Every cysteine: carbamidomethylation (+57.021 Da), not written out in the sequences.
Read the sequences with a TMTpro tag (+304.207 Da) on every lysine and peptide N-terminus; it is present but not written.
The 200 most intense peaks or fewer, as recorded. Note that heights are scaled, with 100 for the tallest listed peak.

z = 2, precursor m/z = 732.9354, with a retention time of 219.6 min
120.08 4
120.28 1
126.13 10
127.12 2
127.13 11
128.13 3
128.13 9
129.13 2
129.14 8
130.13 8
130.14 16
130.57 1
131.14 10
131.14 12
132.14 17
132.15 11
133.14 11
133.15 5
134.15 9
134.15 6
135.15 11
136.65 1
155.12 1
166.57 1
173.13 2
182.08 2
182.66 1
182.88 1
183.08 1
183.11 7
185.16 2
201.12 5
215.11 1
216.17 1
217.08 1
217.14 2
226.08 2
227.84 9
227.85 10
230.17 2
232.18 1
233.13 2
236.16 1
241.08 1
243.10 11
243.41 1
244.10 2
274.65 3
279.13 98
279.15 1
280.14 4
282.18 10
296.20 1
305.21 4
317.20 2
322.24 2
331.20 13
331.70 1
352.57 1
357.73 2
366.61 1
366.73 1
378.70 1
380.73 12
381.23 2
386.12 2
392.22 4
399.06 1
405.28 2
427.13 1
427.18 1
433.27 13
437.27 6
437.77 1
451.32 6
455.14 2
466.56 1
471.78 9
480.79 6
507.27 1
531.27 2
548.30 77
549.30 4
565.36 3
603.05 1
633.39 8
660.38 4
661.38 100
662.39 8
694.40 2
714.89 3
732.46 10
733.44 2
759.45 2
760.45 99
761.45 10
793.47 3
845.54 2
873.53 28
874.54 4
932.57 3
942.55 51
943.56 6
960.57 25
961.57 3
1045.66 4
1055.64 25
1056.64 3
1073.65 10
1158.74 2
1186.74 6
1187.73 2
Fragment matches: b3 661.38, b4 760.45, y2 279.13, b2 548.30, b6-H2O 942.55, b5 873.53, b7-H2O 1055.64, b6 960.57, tag reporter 132.14, tag reporter 130.14, b1 433.27, tag reporter 131.14, tag reporter 135.15, tag reporter 127.13, tag reporter 132.15, tag reporter 133.14, tag reporter 131.14, b4+i 761.45, b7 1073.65, a4 732.46, tag reporter 126.13, tag reporter 128.13, tag reporter 134.15, a3 633.39, tag reporter 129.14, b3+i 662.39, tag reporter 130.13, int IS-H2O 183.11, b8 1186.74, tag reporter 134.15, b6-H2O+i 943.56, int IS 201.12, tag reporter 133.15, b2+i 549.30, whole tag 305.21, b5+i 874.54, y3 392.22, y2+i 280.14, a7 1045.66, b7-H2O+i 1056.64, b6+i 961.57, a6 932.57, tag reporter 128.13, a8 1158.74, int IS-CO 173.13, y1 182.08, tag reporter 129.13, tag reporter 127.12, b2-NH3 531.27, a1 405.28, b8+i 1187.73, a5 845.54
Peptide candidates:
1. QDLVISLLPY [0.99]
Modifications: only the fixed ones | Chemical formula: C63[13C]7H114N12[15N]2O19 | Calculated mass: 1463.8560 Da | Precursor mass error: +0.2 ppm | Share of listed intensity explained: 82% | Backbone bonds with an ion: 9 of 9 | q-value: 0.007 | Source protein: Alpha-aminoadipic semialdehyde synthase, mitochondrial (AASS, Q9UDR5)

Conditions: Sampled organism(s): Homo sapiens. The peptides come from proteins digested with trypsin. Frag. method: HCD.